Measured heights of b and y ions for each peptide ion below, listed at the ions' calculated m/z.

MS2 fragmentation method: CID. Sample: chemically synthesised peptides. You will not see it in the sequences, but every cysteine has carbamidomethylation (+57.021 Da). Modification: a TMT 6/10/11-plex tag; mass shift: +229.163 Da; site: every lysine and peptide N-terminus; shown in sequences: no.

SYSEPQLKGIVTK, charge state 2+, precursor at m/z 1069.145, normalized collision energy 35
317.202=500 [b1],376.276=1200 [y1],477.323=2600 [y2],480.266=1000 [b2],552.381=100 [y6++]
567.298=1801 [b3],576.392=2100 [y3],608.923=700 [y7++],672.953=200 [y8++],689.476=300 [y4]
696.340=8198 [b4],721.479=9302 [y9++],724.911=1801 [b9++],746.497=4399 [y5],781.453=2300 [b10++]
786.000=800 [y10++],793.393=200 [b5],829.516=1500 [y11++],830.987=2400 [b11++],881.511=1100 [b12++]
911.048=2700 [y12++],921.452=1899 [b6],1034.536=1801 [b7],1103.755=3101 [y6],1216.839=1600 [y7]
1344.898=500 [y8],1391.793=3201 [b8],1441.951=10000 [y9],1448.815=800 [b9],1561.899=2200 [b10]
1570.993=700 [y10],1658.025=1100 [y11],1660.967=1700 [b11],1762.015=1000 [b12],1821.089=400 [y12]

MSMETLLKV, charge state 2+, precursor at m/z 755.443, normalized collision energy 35
361.211=1500 [b1],448.243=1100 [b2],475.344=2700 [y2],579.283=1000 [b3],588.428=2400 [y3]
696.903=10000 [b8++],701.512=1500 [y4],708.326=3201 [b4],802.560=2700 [y5],809.373=1700 [b5]
922.458=2500 [b6],931.603=1600 [y6],1035.542=2600 [b7],1062.643=1300 [y7],1149.675=3301 [y8]

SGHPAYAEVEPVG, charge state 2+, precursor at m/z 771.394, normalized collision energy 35
272.160=1500 [y3],374.224=100 [b2],401.203=800 [y4],421.722=400 [b6++],457.240=500 [b7++]
500.271=200 [y5],511.283=1500 [b3],521.761=3201 [b8++],571.296=2900 [b9++],584.785=600 [y11++]
608.335=200 [b4],613.296=200 [y12++],629.314=400 [y6],635.817=10000 [b10++],679.372=1000 [b5]
684.343=3501 [b11++],700.351=800 [y7],733.878=6001 [b12++],842.436=700 [b6],863.415=100 [y8]
913.473=800 [b7],1031.504=700 [y10],1042.516=800 [b8],1141.584=1700 [b9],1270.627=4600 [b10]
1367.679=100 [b11]